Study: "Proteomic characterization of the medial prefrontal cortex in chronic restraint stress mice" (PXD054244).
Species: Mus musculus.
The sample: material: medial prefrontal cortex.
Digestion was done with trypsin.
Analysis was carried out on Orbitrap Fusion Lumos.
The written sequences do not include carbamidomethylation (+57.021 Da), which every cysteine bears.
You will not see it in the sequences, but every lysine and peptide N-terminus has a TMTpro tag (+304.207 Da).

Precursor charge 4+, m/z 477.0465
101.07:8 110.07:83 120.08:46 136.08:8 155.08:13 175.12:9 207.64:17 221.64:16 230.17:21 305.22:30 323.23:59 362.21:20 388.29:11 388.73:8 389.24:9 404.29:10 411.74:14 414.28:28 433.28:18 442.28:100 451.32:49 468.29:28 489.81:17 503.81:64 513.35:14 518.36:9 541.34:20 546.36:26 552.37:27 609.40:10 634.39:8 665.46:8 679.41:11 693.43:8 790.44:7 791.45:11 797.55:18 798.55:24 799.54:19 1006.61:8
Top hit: RFDVLAPHLTK, probability 99%
Elemental formula: C76[13C]14H147N19[15N]4O21; Precursor error: +4.0 ppm; Backbone bonds with an ion: 7 of 10; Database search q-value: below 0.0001; Protein's organism: Mus musculus; Neutral mass: 1904.157 Da
Peaks accounted for: 110.07 = Imm-H, 120.08 = Imm-F, 305.22 = intact tag, 362.21 = b3++, 411.74 = b4++, 451.32 = y1, 468.29 = b5++, 503.81 = b6++, 552.37 = y2, 665.46 = y3, 1006.61 = b6